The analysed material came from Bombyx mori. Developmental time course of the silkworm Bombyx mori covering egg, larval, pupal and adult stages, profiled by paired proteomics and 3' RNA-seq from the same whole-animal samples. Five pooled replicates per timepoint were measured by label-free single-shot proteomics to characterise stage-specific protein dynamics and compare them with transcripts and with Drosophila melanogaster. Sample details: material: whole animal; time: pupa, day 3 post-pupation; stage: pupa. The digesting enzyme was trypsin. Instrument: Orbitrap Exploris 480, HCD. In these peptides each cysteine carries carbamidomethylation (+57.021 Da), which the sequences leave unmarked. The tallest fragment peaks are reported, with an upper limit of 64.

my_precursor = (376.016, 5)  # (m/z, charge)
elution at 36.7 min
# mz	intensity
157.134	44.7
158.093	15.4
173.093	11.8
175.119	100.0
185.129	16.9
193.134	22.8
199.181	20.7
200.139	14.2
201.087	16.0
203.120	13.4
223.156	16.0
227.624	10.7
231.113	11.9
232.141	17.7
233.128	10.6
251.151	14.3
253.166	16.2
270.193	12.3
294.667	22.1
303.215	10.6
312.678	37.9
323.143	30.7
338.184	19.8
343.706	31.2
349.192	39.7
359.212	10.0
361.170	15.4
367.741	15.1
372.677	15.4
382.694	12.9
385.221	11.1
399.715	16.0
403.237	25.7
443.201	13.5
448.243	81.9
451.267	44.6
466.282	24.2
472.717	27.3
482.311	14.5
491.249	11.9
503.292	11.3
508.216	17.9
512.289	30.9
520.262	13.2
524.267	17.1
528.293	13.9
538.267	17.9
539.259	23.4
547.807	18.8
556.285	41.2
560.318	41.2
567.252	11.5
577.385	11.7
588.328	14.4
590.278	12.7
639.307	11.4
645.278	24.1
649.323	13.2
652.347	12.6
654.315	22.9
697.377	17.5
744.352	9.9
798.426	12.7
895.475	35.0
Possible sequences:
1. LRDNGLLAKPTHGQTVR, probability 0.99
Modifications: none; Share of listed intensity explained: 50%; Bonds covered: 13 of 16; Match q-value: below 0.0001; From protein: Ornithine aminotransferase (101738901, A0A8R2ASW3); Residues: 363-379; Taxon: Bombyx mori; Order taken from the database: N4-G5, Q14-V16
Fragment ions:
175.119	y1+
503.292	y4+
560.318	y5+
697.377	y6+
349.192	y6++
233.128	y6+++
798.426	y7+
399.715	y7++
895.475	y8+
448.243	y8++
512.289	y9++
547.807	y10++
403.237	y11+++
588.328	y16+++
270.193	b2+
385.221	b3+
556.285	b5+
158.093	y1-NH3+
253.166	b2-NH3+
539.259	b5-NH3+
652.347	b6-NH3+
528.293	a5+
157.134	internal LA-CO
185.129	internal LA
200.139	internal AK
443.201	internal RDNG